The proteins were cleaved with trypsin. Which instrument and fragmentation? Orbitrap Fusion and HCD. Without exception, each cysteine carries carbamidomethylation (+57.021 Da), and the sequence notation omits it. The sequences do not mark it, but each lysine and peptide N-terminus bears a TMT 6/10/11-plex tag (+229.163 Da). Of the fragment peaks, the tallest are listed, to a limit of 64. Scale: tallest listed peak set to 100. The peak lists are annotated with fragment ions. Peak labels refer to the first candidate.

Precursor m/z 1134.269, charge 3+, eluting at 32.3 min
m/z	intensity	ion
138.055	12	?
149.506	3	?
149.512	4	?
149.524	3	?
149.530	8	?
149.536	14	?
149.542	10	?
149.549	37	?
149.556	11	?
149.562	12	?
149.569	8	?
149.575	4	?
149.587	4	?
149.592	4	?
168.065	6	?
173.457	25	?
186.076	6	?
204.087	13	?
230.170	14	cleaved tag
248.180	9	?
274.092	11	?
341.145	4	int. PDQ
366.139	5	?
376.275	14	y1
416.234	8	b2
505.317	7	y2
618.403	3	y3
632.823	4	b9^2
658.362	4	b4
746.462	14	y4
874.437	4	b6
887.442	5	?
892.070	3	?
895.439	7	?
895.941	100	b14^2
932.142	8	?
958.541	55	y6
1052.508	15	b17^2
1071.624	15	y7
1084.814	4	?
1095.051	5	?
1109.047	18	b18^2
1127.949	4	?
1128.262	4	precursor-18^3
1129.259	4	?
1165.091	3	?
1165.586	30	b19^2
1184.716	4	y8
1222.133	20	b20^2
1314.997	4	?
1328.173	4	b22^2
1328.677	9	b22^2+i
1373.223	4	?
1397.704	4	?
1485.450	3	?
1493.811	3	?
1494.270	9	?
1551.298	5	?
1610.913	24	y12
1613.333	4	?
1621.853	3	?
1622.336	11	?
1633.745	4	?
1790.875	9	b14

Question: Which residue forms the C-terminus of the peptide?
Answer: Lysine, i.e. K.

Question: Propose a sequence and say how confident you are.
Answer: ADLESESFRPNLSDPSELLLPDQIEK
Estimated confidence: near certain, 99%

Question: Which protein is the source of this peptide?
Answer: Oxidation resistance protein 1 (OXR1, Q8N573), residues 697 to 722.

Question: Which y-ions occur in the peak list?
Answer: y1, y2, y3, y4, y6, y7, y8 and y12.

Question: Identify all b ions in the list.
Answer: b2, b4, b6, b9, b14, b17, b18, b19, b20 and b22.